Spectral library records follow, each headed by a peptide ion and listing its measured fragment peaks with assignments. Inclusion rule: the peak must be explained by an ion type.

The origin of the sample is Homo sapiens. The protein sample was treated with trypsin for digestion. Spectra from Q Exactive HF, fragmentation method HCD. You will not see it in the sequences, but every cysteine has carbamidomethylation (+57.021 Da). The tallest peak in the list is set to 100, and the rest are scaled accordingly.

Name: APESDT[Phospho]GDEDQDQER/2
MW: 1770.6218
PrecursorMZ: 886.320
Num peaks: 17
141.103 76 a2
169.098 87 b2
175.119 35 y1
298.140 100 b3
385.172 24 b4
429.163 24 PESD internal
432.221 48 y3
500.200 46 b5
547.248 27 y4
583.237 43 b6-98
675.307 44 y5
790.334 34 y6
919.378 24 y7
1034.406 25 y8
1035.409 26 y8 isotope
1091.425 54 y9
1174.461 34 y10-98
Estimated probability: 0.99

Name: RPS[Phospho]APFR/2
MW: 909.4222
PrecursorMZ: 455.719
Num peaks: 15
157.109 2 y1-18
158.093 2 y1-17
175.119 10 y1
254.162 20 b2
323.183 4 b3-98
394.221 2 b4-98
406.730 100 parent-98^2+
419.241 2 y3
447.206 2 parent-17^2+
490.278 5 y4
492.198 1 b4
559.300 14 y5-98
638.342 3 b6-98
656.352 4 y6-98
657.277 2 y5
Estimated probability: 0.99